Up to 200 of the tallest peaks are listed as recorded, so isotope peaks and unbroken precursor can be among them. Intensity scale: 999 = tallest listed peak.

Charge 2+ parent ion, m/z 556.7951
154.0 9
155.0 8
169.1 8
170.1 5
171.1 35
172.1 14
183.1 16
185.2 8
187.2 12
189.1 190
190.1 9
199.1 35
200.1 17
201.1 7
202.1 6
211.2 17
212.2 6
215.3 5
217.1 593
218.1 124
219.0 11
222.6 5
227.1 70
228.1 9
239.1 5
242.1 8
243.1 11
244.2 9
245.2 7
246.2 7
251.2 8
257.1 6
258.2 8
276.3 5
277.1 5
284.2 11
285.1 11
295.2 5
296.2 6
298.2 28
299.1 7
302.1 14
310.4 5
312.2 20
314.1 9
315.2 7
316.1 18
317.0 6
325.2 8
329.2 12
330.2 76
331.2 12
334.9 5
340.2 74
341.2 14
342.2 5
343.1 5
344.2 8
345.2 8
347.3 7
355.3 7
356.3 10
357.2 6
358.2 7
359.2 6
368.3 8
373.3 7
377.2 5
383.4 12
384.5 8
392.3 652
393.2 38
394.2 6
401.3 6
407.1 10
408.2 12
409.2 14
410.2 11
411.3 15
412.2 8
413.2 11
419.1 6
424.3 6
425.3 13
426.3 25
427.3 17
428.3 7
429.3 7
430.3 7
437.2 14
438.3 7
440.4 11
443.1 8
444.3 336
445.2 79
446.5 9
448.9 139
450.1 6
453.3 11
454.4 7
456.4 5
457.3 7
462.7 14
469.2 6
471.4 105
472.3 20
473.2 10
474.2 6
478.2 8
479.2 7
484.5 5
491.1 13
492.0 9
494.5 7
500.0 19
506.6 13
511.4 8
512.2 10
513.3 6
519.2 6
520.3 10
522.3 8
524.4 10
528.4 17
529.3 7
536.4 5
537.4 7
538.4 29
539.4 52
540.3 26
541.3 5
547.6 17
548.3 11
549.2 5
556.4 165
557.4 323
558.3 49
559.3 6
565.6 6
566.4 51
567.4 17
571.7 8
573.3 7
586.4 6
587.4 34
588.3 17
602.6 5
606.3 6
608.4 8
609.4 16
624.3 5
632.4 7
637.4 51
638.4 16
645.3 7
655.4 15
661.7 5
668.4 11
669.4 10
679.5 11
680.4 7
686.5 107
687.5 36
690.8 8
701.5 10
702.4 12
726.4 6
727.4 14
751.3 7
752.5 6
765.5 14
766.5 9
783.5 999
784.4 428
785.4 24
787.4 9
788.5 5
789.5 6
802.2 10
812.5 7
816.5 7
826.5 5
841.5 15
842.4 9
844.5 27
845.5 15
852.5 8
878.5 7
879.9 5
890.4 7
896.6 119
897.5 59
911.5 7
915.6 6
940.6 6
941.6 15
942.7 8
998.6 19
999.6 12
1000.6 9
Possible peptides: {"SELPELPEAK": "99%"}
Mods: none | Molecular formula: C49H81N11O18 | Explained intensity: 58% | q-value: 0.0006 | Neutral mass: 1111.576 Da
Interpreted peaks: 189.1 -> a2; 199.1 -> b2-H2O; 217.1 -> b2; 392.3 -> y7++; 426.3 -> y4-H2O; 444.3 -> y4; 445.2 -> y4 13C; 448.9 -> y8++; 538.4 -> b5-H2O; 539.4 -> y5-H2O; 686.5 -> y6; 687.5 -> y6 13C; 783.5 -> y7; 784.4 -> y7 13C; 896.6 -> y8; 897.5 -> y8 13C

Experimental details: Conditions of this sample: organism: enrichment culture (Acetobacterium wieringae and Comamonas sp.); material: cells; medium: H2/bicarbonate minimal medium; treatment: isoprene; time: 10 days. Protein digestion was performed with trypsin. Acquired on Orbitrap Fusion Lumos with HCD. Low-resolution MS/MS; allow 0.5 m/z on fragment masses.